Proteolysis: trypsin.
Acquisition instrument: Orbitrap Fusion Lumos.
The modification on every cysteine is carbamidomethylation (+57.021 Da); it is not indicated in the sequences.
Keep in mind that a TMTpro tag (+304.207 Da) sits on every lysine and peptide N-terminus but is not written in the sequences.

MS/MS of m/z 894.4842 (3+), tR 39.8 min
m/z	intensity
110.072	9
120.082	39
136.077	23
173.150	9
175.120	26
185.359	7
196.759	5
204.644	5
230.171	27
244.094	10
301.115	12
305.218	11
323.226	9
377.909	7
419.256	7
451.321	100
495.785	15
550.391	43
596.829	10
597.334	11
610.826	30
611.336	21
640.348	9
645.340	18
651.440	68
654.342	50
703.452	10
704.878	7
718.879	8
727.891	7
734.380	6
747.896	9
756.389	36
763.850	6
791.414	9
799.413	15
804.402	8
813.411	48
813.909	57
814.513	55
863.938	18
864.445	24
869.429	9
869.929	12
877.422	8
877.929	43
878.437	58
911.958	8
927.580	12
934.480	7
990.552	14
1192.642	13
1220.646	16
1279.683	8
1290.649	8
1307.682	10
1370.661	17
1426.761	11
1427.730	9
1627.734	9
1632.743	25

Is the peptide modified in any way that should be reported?
No, nothing to report.

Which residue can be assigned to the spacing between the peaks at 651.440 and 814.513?
Gap of 163.073 observed, consistent with residue mass 163.063 for tyrosine (Y).

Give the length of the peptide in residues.
A total of 18 residues.

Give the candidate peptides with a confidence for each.
RLEASETESFGNEIYTVK
Chance of being right: 0.99
Next best: n/a

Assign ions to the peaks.
120.082 is immonium F, 136.077 is immonium Y, 244.094 is int NE, 301.115 is int GNE, 305.218 is intact tag, 451.321 is y1, 495.785 is b6++, 550.391 is y2, 610.826 is b8++, 645.340 is b9-H2O++, 651.440 is y3, 654.342 is b9++, 703.452 is b3, 718.879 is b10-H2O++, 756.389 is b11++, 804.402 is b12-H2O++, 813.411 is b12++, 813.909 is b12++ isotope, 814.513 is y4, 869.429 is b13-NH3++, 869.929 is b13-NH3++ isotope, 877.929 is b13++, 878.437 is b13++ isotope, 927.580 is y5, 934.480 is b14++, 990.552 is b6, 1220.646 is b8, 1279.683 is a9, 1290.649 is b9-NH3, 1307.682 is b9

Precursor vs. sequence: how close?
A theoretical m/z of 894.4808 puts the error at +3.8 ppm.

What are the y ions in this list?
y1, y2, y3, y4 and y5.